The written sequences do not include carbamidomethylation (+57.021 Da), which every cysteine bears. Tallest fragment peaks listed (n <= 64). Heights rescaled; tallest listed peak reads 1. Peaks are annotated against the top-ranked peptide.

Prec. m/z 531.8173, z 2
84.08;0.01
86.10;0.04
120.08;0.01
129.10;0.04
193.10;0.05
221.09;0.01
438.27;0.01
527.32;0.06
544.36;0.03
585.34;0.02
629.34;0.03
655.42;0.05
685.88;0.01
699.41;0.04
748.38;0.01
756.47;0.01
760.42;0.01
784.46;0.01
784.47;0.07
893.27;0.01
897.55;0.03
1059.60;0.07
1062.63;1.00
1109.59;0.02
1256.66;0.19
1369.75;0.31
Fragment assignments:
b5+	527.32
b6+	655.42
b7+	784.47
b8+	897.55
a7+	756.47
prec+	1062.63
immonium K-NH3	84.08
immonium L/I	86.10
immonium F	120.08
Leading candidate: RGLTVKEIF
ID confidence: 0.90
Next best: none found
Mods: none
Chemical formula: C49H83N13O13
Theoretical neutral mass: 1061.6233 Da
Source protein: Small ribosomal subunit protein uS5 (rpsE, C3K2V9)
Species: Pseudomonas fluorescens
Observed mass: 1061.620 Da

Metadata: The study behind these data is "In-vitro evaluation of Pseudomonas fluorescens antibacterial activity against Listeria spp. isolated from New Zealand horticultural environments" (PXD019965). Organism: Pseudomonas fluorescens. Sample details: material: cells; medium: BHI broth; time: 24 h growth; extract: whole-cell lysate, tryptic digest. Protease: trypsin. The instrument was TripleTOF 6600.